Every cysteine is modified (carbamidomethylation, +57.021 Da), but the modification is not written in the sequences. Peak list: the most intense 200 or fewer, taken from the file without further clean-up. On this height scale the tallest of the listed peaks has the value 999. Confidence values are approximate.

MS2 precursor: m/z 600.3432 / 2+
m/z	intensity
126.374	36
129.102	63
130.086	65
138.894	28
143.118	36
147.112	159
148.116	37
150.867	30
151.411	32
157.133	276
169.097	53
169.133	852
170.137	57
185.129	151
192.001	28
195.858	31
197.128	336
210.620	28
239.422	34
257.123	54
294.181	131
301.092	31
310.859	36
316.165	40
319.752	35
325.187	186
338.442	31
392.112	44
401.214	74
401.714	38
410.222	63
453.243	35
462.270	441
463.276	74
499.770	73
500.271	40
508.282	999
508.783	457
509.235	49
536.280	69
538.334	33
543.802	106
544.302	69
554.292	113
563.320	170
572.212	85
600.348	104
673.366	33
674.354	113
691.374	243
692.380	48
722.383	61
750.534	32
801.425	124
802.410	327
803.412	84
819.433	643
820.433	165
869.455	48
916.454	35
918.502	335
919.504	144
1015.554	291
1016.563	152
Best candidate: LAPVQQTPAFK
Probability: 99%
Modifications: none
Monoisotopic mass: 1198.6710 Da
Precursor mass error: +0.7 ppm
Backbone bonds with an ion: 9 of 10
Neutral mass: 1198.672 Da
Cleavage: one end was not made by the enzyme
Stretches of unproven order: P8-A9
Ion assignments:
129.102,y1-H2O+
130.086,y1-NH3+
147.112,y1+
148.116,y1+ 13C
157.133,a2+
169.097,int. AP
169.133,int. PV-CO
170.137,int. PV-CO 13C
185.129,b2+
197.128,int. PV
257.123,int. QQ
294.181,y2+
316.165,int. PAF
325.187,int. PVQ
401.214,y7-H2O++
401.714,y7-H2O++ 13C
410.222,y7++
453.243,int. PVQQ
462.270,y4+
463.276,y4+ 13C
499.770,y9-NH3++
500.271,y9-NH3++ 13C
508.282,y9++
508.783,y9++ 13C
543.802,y10++
544.302,y10++ 13C
554.292,int. PVQQT
563.320,y5+
673.366,y6-H2O+
674.354,y6-NH3+
691.374,y6+
692.380,y6+ 13C
801.425,y7-H2O+
802.410,y7-NH3+
803.412,y7-NH3+ 13C
819.433,y7+
820.433,y7+ 13C
918.502,y8+
919.504,y8+ 13C
1015.554,y9+
1016.563,y9+ 13C

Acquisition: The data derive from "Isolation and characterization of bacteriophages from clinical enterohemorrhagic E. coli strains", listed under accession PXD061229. Sample conditions: organism: Escherichia phage; strain: phi296; material: CsCl-purified phage particles; shiga toxin gene: absent. Proteins were digested with trypsin. Spectra were recorded on Orbitrap Fusion Lumos using HCD fragmentation.